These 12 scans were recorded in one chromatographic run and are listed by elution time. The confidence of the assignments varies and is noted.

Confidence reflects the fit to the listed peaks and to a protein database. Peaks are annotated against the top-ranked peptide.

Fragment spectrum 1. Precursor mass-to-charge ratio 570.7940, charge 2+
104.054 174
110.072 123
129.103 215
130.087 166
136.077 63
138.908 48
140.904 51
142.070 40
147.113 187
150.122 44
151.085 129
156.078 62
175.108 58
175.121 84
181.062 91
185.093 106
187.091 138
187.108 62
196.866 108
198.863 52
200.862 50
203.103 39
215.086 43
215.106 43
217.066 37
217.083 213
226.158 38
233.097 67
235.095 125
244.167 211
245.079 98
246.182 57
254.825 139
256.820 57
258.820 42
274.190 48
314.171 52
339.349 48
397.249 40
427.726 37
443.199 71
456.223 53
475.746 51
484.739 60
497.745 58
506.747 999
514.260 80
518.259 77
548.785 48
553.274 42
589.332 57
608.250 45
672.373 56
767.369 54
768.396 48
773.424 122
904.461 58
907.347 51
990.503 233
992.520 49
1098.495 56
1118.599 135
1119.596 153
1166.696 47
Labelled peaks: no ion series assigned
Best hit: no confident match

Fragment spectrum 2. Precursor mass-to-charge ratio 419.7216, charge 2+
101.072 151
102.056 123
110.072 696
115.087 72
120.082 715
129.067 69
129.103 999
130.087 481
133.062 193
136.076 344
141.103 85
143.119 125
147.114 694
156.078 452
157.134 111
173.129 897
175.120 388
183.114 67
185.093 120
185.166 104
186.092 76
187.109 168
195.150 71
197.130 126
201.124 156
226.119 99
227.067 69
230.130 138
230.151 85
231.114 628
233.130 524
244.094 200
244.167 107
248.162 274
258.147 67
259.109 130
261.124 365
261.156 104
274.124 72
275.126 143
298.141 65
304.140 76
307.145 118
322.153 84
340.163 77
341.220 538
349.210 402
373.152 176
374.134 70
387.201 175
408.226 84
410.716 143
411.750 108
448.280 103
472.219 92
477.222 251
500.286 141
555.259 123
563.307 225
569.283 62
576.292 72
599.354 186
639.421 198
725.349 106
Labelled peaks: {"a1": 101.072, "imm(F)": 120.082, "y1-H2O": 129.103, "y1-NH3": 130.087, "y1": 147.114, "y2-H2O": 230.151, "y2": 248.162, "b2-NH3": 259.109, "y3": 349.210, "b3-H2O": 373.152, "b3-NH3": 374.134, "precursor-H2O^2+": 410.716, "y4": 448.280, "b4-H2O": 472.219, "y5": 563.307}
Best hit: QFDVTTK [0.95]

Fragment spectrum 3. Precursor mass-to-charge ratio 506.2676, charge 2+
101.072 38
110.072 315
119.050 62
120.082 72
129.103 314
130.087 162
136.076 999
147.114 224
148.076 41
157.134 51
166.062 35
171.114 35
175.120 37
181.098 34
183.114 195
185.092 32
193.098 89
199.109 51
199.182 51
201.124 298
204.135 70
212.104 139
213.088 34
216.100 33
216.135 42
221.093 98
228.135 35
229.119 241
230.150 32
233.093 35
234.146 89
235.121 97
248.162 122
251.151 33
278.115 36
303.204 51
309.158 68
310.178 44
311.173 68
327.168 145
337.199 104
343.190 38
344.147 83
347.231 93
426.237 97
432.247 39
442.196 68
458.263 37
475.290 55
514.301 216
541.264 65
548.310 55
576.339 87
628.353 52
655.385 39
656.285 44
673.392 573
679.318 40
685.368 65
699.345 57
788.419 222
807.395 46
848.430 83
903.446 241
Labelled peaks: no ion series assigned
Best hit: unassigned

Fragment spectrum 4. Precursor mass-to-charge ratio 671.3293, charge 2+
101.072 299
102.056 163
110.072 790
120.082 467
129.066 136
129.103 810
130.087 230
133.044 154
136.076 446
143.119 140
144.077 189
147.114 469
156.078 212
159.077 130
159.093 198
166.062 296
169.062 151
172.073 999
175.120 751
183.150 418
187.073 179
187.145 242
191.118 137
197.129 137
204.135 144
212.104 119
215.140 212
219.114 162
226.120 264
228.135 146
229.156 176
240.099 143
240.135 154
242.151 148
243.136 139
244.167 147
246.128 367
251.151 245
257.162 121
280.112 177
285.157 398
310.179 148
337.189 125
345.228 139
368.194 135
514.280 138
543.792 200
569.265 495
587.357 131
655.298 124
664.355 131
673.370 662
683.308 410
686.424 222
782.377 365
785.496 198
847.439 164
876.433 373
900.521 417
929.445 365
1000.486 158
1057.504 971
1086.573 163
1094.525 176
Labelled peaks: {"imm(H)": 110.072, "imm(F)": 120.082, "imm(C(cam))": 133.044, "a2": 144.077, "b2": 172.073, "y1": 175.120, "int. GIG": 228.135, "int. IGA": 242.151, "a3": 257.162, "b3": 285.157, "y4": 569.265, "y5": 683.308, "y6": 782.377, "y7": 929.445, "y8": 1000.486, "y9": 1057.504}
Best hit: NGIGAFVNPC(cam)HR [0.98]

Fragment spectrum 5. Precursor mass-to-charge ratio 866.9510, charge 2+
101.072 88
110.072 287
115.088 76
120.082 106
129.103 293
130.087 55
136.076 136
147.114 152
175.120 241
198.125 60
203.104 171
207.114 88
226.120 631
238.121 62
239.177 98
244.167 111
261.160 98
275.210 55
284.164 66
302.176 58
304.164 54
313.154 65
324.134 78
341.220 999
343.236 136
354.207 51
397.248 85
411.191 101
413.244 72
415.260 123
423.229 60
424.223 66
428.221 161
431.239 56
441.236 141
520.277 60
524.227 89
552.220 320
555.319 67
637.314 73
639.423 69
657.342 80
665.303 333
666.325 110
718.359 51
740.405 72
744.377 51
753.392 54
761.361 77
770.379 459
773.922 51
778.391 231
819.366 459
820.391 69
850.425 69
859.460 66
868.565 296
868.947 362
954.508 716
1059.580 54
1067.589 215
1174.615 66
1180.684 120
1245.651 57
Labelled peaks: {"imm(H)": 110.072, "y1-H2O": 129.103, "y1-NH3": 130.087, "y1": 147.114, "y2": 275.210, "b3": 324.134, "y6": 639.423, "y14^2+": 773.922}
Best hit: DAHNDIDDVVGPPLKK [0.90]

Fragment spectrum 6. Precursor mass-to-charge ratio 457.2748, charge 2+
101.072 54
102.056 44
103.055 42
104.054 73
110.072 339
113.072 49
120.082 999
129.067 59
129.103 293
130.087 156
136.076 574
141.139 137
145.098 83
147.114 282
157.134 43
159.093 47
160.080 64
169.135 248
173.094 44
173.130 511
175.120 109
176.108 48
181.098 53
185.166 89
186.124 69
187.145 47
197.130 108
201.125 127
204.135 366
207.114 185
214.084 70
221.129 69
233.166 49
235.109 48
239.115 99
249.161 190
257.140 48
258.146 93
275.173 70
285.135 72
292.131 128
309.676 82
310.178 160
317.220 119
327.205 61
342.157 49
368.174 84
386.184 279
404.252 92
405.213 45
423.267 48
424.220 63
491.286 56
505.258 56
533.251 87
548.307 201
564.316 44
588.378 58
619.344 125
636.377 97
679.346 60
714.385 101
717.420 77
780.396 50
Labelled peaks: {"y1-H2O": 129.103, "y1-NH3": 130.087, "imm(Y)": 136.076, "y1": 147.114, "a2": 187.145, "b2-H2O": 197.130, "y2": 310.178, "y3": 423.267, "b4": 491.286}
Best hit: LTIYIYK [0.45]
Probably mixed in: FTHFLTAGSSIGK, charge 3, m/z 455.91; its peaks: y2 204.135, y3 317.220, b3 386.184, y4 404.252, b4 533.251, y6 548.307, y7 619.344

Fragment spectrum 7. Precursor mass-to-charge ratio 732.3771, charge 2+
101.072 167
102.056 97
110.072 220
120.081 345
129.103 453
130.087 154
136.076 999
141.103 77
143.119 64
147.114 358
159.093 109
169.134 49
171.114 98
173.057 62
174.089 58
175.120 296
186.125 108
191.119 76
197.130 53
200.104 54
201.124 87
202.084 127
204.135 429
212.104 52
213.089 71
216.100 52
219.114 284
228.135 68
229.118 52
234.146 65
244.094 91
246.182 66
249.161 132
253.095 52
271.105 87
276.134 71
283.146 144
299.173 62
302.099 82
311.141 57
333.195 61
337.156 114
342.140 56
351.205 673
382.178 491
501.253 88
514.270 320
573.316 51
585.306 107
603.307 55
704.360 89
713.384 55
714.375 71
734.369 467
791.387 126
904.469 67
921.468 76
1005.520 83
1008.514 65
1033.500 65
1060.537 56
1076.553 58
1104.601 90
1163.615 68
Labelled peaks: {"imm(E)": 102.056, "y1-H2O": 129.103, "y1-NH3": 130.087, "imm(Y)": 136.076, "y1": 147.114, "a2": 174.089, "b2": 202.084, "b3-H2O": 271.105, "b4-H2O": 342.140, "y9": 1104.601}
Best hit: NSSAPVINEYELK [0.35] or WGDPQEALSKFGK at M+1 [0.05]

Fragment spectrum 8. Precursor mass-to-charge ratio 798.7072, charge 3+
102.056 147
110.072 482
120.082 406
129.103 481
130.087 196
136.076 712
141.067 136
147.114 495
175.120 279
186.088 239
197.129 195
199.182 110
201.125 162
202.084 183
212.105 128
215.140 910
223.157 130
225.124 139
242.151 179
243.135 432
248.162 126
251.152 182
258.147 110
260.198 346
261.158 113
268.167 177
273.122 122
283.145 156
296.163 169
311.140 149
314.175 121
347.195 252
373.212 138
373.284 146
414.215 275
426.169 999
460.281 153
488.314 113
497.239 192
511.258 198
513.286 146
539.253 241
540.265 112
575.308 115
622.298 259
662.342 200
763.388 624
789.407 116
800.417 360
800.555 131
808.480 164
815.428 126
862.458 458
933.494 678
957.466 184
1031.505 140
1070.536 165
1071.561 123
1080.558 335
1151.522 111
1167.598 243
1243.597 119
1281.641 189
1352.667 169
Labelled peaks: no ion series assigned
Best hit: no peptide assigned
A peptide near this m/z would explain some peaks: ELANSFAVTSDIAEK, charge 2, m/z 797.90; its peaks: y1 147.114, b2 243.135, y3 347.195, y5 575.308, y7 763.388, y9 933.494, y10 1080.558, y12 1281.641, y13 1352.667

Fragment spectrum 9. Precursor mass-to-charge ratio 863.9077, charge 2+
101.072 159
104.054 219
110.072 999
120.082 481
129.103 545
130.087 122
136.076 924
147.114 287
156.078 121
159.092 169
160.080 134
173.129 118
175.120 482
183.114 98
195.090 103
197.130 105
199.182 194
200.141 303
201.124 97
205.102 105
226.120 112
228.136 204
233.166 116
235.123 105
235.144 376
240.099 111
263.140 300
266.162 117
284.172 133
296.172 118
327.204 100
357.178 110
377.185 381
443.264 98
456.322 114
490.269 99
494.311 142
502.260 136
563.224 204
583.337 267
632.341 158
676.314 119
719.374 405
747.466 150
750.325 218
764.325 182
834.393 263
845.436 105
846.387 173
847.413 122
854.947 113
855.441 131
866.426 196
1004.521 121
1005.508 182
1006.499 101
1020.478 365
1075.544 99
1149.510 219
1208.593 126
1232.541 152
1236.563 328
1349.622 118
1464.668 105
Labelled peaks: no ion series assigned
Best hit: unknown

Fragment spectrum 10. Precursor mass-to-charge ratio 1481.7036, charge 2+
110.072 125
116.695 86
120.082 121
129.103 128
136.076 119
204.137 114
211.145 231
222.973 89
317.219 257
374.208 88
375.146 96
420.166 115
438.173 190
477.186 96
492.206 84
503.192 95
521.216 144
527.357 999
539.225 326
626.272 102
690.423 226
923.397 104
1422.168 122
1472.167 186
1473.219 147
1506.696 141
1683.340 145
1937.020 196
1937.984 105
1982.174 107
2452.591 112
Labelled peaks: no ion series assigned
Best hit: no confident match

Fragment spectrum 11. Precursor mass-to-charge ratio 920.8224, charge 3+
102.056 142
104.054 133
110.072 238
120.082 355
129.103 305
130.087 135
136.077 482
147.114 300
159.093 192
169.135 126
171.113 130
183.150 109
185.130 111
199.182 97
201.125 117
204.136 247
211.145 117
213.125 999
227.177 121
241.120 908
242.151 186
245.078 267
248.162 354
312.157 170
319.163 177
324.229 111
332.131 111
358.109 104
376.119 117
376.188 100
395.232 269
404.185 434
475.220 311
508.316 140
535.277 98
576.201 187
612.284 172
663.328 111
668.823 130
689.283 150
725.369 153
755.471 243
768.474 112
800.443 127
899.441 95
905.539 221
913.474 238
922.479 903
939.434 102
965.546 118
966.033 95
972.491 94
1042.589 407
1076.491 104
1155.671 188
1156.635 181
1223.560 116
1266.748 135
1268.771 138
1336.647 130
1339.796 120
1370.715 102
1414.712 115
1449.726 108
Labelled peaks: no ion series assigned
Best hit: no reliable match

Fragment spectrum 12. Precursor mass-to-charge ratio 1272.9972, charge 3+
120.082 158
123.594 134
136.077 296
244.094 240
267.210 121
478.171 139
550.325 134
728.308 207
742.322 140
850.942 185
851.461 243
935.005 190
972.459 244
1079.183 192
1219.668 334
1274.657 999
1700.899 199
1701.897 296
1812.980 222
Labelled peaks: no ion series assigned
Best hit: unassigned

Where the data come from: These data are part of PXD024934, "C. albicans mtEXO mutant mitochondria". The sample comes from Candida albicans. Isolated mitochondria; filter-aided sample preparation with trypsin digestion on 30 kDa spin filters; LC-MS/MS on an LTQ Orbitrap Elite. Sample conditions: material: isolated mitochondria; extract: FASP trypsin digest. Digestion was done with trypsin. Recorded with HCD fragmentation (instrument: LTQ Orbitrap Elite).